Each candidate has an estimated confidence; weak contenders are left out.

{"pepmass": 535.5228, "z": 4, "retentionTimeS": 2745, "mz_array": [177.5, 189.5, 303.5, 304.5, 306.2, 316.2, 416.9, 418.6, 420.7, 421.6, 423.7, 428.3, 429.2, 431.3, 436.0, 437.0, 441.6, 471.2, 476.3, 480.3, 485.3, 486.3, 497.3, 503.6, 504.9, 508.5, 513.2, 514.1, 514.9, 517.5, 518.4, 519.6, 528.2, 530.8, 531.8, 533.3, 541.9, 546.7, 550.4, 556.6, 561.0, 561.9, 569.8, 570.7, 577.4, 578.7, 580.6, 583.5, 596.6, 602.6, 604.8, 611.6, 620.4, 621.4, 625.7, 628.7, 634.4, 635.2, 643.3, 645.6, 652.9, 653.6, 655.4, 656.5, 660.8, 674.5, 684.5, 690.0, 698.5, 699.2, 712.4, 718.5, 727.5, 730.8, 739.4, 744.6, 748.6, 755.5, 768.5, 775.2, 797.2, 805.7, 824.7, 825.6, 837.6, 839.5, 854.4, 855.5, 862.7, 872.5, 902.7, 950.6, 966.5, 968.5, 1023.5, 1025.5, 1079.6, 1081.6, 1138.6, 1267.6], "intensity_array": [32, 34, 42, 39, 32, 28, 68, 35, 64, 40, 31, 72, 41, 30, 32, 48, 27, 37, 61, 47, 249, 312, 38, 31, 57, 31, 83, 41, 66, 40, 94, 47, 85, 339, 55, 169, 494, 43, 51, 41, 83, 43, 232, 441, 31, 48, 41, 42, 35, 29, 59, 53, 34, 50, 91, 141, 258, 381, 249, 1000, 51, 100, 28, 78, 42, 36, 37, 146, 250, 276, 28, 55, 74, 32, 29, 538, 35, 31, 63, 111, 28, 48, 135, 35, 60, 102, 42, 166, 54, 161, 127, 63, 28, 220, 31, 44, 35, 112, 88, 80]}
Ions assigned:
645.6 y5
744.6 y6 +V
872.5 y7 +Q
628.7 y17 3+
768.5 b7
839.5 b8 +A
968.5 b9 +E
1081.6 b10 +L
1138.6 b11 +G
569.8 b11 2+
1267.6 b12 +E
634.4 b12 2+
698.5 b13 2+ +Q
862.7 b16 2+ +VDN
513.2 y4-NH3
855.5 y7-NH3
620.4 b6-NH3
561.0 b11-H2O 2+
625.7 b12-H2O 2+ or b12-NH3 2+
Proposed sequence: KKHADGMAELGEQVDNLQR [secure, 99%]
Mods: none
Calculated monoisotopic mass: 2138.0539 Da
Mass error: +3.8 ppm
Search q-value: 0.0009
Protein: Myosin-15 isoform X1 (MYH15, A0ABM5FX89)
Precursor neutral mass: 2138.062 Da

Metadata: The sample material stems from Pogona vitticeps. Protease for the digest: trypsin. Instrument | Orbitrap Fusion Lumos. Expect fragment mass errors of up to 0.5 m/z.